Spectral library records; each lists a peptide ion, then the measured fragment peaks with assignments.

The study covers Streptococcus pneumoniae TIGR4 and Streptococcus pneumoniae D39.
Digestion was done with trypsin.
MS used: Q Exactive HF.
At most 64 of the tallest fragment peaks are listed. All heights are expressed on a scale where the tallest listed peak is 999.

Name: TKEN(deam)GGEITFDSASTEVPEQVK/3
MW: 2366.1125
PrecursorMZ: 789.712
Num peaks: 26
221.128 133
227.101 112 internal PE
230.151 86 b2
246.184 65 y2
249.127 58
355.164 389
364.151 64 internal TFD
374.242 78 y3
426.239 82
454.228 189 internal VPEQ
474.204 99
486.841 51
600.336 999 y5
699.414 260 y6
700.377 63
717.292 133 b7
828.442 151 y7
829.412 81
830.386 174 b8
913.447 84
929.484 115 y8
931.429 115 b9
963.466 88
1016.521 206 y9
1193.562 72
2012.254 56
Reliability: 90%